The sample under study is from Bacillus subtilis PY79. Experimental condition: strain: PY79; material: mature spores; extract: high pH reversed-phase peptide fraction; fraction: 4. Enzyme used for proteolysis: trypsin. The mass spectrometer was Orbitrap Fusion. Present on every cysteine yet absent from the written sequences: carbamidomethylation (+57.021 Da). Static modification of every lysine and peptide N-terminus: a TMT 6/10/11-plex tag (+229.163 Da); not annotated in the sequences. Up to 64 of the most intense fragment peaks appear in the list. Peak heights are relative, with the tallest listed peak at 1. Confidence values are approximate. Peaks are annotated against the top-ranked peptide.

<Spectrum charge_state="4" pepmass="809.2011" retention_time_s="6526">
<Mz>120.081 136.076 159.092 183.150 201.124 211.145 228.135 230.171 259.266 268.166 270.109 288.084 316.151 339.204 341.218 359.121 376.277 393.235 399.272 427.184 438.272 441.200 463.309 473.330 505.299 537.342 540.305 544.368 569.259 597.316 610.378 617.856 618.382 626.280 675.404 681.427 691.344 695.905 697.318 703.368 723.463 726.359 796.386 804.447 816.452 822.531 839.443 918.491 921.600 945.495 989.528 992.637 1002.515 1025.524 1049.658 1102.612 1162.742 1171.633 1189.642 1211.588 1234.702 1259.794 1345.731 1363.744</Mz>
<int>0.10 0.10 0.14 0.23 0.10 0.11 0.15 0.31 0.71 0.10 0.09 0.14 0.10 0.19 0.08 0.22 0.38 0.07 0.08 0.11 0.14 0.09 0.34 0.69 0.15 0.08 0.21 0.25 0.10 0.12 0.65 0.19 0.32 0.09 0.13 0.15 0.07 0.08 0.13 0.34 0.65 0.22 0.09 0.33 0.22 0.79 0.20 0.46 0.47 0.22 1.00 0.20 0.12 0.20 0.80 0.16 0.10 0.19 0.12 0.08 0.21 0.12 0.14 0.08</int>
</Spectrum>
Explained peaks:
b7	989.528
y2	473.330
b6	918.491
y1	376.277
b5	804.447
b3	618.382
intact tag	230.171
y3	544.368
y9	1234.702
b9-H2O	1171.633
y9²⁺	617.856
b8	1102.612
y4	681.427
b2	505.299
b22²⁺	1345.731
b4	675.404
b9	1189.642
imm. F	120.081
internal SID	316.151
internal PLDD	441.200
y10	1363.744
y4²⁺	341.218
internal PLDDLH	691.344
Peptide candidates:
  QFIGENALSIDLINIEPLDDLHAPK, probability 0.99
Molecular formula: C141[13C]8H239N33[15N]2O44
Calculated monoisotopic mass: 3232.7749 Da
Mass error: +0.1 ppm
Backbone bonds with an ion: 14 of 24
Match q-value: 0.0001
Protein: Arginine decarboxylase (speA, P21885)
Residues: 40-64
Observed mass: 3232.775 Da
Residues the ladder does not order: Q1-F2, I10-I15, P17-L21